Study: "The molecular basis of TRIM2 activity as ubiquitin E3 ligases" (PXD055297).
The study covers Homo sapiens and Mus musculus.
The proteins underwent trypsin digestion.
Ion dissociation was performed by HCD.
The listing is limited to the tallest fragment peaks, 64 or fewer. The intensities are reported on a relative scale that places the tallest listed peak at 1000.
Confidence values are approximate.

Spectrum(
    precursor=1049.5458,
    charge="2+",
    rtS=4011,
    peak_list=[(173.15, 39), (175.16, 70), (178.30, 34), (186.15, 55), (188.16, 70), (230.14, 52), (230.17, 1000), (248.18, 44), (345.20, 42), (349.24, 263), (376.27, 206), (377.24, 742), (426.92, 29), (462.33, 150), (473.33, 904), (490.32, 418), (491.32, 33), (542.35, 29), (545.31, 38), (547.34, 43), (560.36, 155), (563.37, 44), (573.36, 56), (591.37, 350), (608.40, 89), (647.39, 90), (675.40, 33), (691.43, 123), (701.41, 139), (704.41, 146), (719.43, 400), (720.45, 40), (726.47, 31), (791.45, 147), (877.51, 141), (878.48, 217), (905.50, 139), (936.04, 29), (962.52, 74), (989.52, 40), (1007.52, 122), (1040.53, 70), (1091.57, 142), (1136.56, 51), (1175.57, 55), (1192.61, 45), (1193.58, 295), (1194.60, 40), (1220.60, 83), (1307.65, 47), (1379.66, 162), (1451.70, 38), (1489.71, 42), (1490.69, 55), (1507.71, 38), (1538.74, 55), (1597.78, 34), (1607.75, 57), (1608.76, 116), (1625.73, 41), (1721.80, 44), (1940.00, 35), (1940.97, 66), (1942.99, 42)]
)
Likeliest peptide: (tmt)-FITQWGEESSGSSPK(tmt) (confident)
Formula: C88[13C]8H146N20[15N]2O30; Calculated monoisotopic mass: 2097.0784 Da; Explained intensity: 87%; From protein: Peptidyl-glycine alpha-amidating monooxygenase (Pam, P97467); Taxon: Mus musculus; Residues the ladder does not order: none
Assigned peaks: 230.17 is intact tag, 349.24 is a1, 376.27 is y1, 377.24 is b1, 462.33 is a2, 473.33 is y2, 490.32 is b2, 542.35 is y3-H2O, 560.36 is y3, 563.37 is a3, 573.36 is b3-H2O, 591.37 is b3, 647.39 is y4, 691.43 is a4, 701.41 is b4-H2O, 704.41 is y5, 719.43 is b4, 791.45 is y6, 877.51 is a5, 878.48 is y7, 905.50 is b5, 962.52 is b6, 1007.52 is y8, 1040.53 is parent-H2O++, 1091.57 is b7, 1136.56 is y9, 1175.57 is y10-H2O, 1192.61 is a8, 1193.58 is y10, 1220.60 is b8, 1307.65 is b9, 1379.66 is y11, 1451.70 is b11, 1489.71 is y12-H2O, 1490.69 is y12-NH3, 1507.71 is y12, 1538.74 is b12, 1607.75 is b13-H2O, 1608.76 is y13